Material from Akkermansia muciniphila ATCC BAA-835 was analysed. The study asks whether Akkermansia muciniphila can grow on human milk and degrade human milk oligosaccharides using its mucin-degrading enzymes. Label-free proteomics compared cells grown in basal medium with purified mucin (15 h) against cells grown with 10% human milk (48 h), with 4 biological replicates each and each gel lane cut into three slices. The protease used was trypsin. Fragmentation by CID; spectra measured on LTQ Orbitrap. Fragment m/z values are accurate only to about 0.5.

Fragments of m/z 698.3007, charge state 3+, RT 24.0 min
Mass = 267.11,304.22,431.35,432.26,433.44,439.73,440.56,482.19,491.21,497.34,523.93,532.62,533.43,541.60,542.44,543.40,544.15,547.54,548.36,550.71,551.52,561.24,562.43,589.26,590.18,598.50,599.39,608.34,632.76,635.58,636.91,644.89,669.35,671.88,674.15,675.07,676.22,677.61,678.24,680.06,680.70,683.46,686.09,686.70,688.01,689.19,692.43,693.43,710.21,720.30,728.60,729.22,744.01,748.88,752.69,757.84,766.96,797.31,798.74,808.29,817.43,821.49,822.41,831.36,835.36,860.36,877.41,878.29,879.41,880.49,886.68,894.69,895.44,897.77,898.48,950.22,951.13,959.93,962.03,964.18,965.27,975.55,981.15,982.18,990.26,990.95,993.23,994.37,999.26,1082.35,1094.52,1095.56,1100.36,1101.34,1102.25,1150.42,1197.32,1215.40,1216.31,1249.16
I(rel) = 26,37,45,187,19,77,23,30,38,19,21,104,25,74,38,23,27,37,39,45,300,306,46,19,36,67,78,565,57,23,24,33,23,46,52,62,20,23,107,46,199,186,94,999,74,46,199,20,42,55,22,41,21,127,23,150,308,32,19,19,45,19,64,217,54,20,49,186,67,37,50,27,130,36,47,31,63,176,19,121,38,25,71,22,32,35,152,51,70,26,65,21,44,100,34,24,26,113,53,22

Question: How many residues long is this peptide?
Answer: It contains 18 residues.

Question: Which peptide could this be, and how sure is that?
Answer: IGETHDGSTTTDWMEQER
Certainty: 0.99
Lower-ranked matches: none in contention

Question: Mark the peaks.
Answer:
y2 304.22
y3 432.26
y4 561.24
y6 878.29
y7 993.23
y8 1094.52
b7 710.21
b8 797.31
b9 898.48
b10 999.26
b11 1100.36
b12 1215.40
b12^2 608.34
b14^2 766.96
b15^2 831.36
b16^2 895.44
b17^2 959.93
y11-18^2 683.46
b14-18^2 757.84
y3 isotope 433.44
y4 isotope 562.43
y6 isotope 879.41
y7 isotope 994.37
y8 isotope 1095.56
b12 isotope 1216.31